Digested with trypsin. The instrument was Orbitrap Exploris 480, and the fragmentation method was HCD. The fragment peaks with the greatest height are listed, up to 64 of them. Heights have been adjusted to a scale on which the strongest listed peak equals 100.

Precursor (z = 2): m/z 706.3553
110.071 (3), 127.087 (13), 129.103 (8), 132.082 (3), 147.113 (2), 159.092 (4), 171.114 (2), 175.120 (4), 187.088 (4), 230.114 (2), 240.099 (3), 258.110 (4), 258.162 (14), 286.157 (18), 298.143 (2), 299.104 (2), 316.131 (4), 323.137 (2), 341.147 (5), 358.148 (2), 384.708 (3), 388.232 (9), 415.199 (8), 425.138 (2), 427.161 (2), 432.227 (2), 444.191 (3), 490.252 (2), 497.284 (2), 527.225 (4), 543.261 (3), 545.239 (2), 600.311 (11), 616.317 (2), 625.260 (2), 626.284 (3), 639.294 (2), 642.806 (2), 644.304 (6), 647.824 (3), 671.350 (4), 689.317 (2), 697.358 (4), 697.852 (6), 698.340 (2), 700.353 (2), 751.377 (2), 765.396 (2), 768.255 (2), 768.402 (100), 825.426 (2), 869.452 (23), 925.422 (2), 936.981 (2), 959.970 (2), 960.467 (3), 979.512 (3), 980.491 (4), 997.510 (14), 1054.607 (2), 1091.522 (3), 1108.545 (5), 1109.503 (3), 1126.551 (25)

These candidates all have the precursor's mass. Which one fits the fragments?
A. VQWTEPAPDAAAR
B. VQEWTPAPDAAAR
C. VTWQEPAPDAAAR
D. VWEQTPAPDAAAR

Answer: D
Tally of matched b and y ions: 7 for A, 9 for B, 7 for C and 13 for D.

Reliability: 0.99
Peak assignments: 159.092 [imm. W]; 175.120 [y1]; 230.114 [QT internal]; 240.099 [EQ-H2O internal]; 258.110 [EQ internal]; 258.162 [a2]; 286.157 [b2]; 316.131 [WE internal]; 384.708 [y8^2]; 388.232 [y4]; 415.199 [b3]; 444.191 [WEQ internal]; 490.252 [y10-H2O^2]; 543.261 [b4]; 545.239 [WEQT internal]; 600.311 [y6]; 644.304 [b5]; 671.350 [y7]; 697.358 [precursor-H2O^2]; 751.377 [y8-NH3]; 768.402 [y8]; 869.452 [y9]; 980.491 [y10-NH3]; 997.510 [y10]; 1108.545 [y11-H2O]; 1126.551 [y11]